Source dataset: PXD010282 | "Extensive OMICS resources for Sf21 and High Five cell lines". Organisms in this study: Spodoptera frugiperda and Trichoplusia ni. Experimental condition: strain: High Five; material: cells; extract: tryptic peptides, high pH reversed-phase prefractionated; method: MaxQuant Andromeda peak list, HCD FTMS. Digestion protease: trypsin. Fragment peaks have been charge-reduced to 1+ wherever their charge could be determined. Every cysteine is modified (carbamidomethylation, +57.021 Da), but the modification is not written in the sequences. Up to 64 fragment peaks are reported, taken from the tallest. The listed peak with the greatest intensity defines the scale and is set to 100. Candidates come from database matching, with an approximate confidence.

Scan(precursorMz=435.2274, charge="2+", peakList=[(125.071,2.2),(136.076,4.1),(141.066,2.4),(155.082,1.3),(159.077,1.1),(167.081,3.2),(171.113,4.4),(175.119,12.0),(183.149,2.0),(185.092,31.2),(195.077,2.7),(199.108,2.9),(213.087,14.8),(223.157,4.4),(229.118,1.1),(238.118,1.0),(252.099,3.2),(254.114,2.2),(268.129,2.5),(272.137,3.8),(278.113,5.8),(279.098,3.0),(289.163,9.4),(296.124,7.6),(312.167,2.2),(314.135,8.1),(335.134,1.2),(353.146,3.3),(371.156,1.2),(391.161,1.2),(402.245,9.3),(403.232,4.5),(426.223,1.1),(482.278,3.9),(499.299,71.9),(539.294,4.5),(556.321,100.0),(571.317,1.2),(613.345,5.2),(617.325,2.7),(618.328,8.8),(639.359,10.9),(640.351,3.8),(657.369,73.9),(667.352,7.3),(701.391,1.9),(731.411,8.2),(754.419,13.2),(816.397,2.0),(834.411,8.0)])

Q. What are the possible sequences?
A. {"DPTGPLNR": "very strong"}

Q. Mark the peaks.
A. y5+ 556.321, y6+ 657.369, y4+ 499.299, a2+ 185.092, b2+ 213.087, y7+ 754.419, y1+ 175.119, y6-H2O+ 639.359, y2+ 289.163, y3+ 402.245, b3+ 314.135, b3-H2O+ 296.124, y5-NH3+ 539.294, internal PT-CO 171.113, y2-NH3+ 272.137, b4-H2O+ 353.146, internal PT 199.108, b2-H2O+ 195.077, internal TG-H2O 141.066, internal GP 155.082, b4+ 371.156, internal TG 159.077, precursor-H2O++ 426.223

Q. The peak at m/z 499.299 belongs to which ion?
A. The annotation at m/z 499.299 is y4+, which stands for the last 4 residues (PLNR), charge 1+.